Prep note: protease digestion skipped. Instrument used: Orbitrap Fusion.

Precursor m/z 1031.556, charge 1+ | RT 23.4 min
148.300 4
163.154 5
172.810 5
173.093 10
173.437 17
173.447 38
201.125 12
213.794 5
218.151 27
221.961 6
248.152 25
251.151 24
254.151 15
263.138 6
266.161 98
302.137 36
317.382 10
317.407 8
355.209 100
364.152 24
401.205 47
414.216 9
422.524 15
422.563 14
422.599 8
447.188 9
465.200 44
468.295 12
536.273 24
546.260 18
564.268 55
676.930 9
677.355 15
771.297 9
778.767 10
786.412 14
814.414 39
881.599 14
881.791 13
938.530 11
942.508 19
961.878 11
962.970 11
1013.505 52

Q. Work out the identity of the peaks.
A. 218.15 (y2 +KA) | 355.21 (y3 +H) | 468.30 (y4 +I) | 201.13 (b2 +VT) | 401.21 (b4 +AE) | 564.27 (b5 +Y) | 677.36 (b6 +I) | 814.41 (b7 +H) | 942.51 (b8 +K) | 546.26 (b5-H2O) | 536.27 (a5) | 786.41 (a7) | 302.14 (int(TAE)) | 364.15 (int(AEY)) | 414.22 (int(YIH)) | 465.20 (int(TAEY))

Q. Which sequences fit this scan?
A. {"VTAEYIHKA": 0.99}

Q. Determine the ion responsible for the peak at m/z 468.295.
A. m/z 468.295 corresponds to y4, i.e. the last 4 residues (IHKA), charge 1+.

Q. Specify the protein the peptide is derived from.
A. Ankycorbin (RAI14, Q9P0K7), residues 671 to 679.

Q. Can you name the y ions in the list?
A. y2, y3 and y4.